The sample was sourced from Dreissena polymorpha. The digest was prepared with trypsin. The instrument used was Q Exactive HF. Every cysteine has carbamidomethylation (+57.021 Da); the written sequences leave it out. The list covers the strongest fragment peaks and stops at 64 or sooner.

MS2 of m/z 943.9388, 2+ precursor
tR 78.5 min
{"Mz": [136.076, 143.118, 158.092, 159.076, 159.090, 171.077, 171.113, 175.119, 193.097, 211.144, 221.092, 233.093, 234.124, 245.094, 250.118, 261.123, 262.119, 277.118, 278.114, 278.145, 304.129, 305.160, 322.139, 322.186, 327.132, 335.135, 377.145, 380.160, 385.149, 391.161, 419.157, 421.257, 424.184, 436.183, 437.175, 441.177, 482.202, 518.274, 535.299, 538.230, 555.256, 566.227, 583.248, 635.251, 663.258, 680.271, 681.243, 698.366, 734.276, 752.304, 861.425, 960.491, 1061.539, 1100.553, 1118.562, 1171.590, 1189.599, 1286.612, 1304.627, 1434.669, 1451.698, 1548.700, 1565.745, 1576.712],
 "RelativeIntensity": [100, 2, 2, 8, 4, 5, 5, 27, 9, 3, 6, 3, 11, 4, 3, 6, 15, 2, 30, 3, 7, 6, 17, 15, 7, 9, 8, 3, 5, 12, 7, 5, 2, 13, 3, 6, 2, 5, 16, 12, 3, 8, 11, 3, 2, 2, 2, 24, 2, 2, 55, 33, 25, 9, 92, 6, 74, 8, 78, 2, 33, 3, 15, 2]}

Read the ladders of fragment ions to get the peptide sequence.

The 2+ precursor ion, m/z 943.9388, has neutral mass 1885.863 Da.

From the C-terminus, the y series, with water plus one proton (19.018) as its origin:
y1 175.119: +156.101 = R
y2 322.186: +147.067 = F
y3 421.257: +99.071 = V
y4 535.299: +114.042 = N
y5 698.366: +163.067 = Y
y6 861.425: +163.059 = Y
y7 960.491: +99.066 = V
y8 1061.539: +101.048 = T
y9 1118.562: +57.023 = G
y10 1189.599: +71.037 = A
y11 1304.627: +115.028 = D
y12 1451.698: +147.071 = F
y13 1565.745: +114.047 = N
Last y ion to whole peptide (MH+): 321.13 = a stretch of undetermined residues

With a proton (1.007) as the starting point, the b ladder from the N-terminus reads:
b2 159.076: +158.069 = a gap (could be A + S, or G + T, in either order)
b3 322.139: +163.063 = Y
b4 436.183: +114.044 = N
b5 583.248: +147.065 = F

Result: (158.069 Da)YNFDAGTVYYNVFR, incomplete where a mass is shown.

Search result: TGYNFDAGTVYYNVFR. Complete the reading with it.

TG accounts for the 158.069 gap (calc. 158.069).
Whole peptide: calculated 1885.864 Da, measured 1885.863.

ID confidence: 0.99
Annotated peaks: 175.12 y1, 322.19 y2, 421.26 y3, 535.30 y4, 698.37 y5, 861.43 y6, 960.49 y7, 1061.54 y8, 1118.56 y9, 1189.60 y10, 1304.63 y11, 1451.70 y12, 1565.75 y13, 159.08 b2, 322.14 b3, 436.18 b4, 583.25 b5, 158.09 y1-NH3, 305.16 y2-NH3, 518.27 y4-NH3, 1100.55 y9-H2O, 1171.59 y10-H2O, 1286.61 y11-H2O, 1434.67 y12-NH3, 1548.70 y13-NH3, 304.13 b3-H2O, 419.16 b4-NH3, 566.23 b5-NH3, 680.27 b6-H2O, 681.24 b6-NH3, 555.26 a5, 193.10 GY-CO internal, 221.09 GY internal, 234.12 NF-CO internal, 250.12 YN-CO internal, 262.12 NF internal, 278.11 YN internal, 327.13 YY internal, 335.14 GYN internal, 377.15 NFD internal, 391.16 FDAG internal, 441.18 YYN internal, 482.20 GYNF internal, 136.08 imm(Y)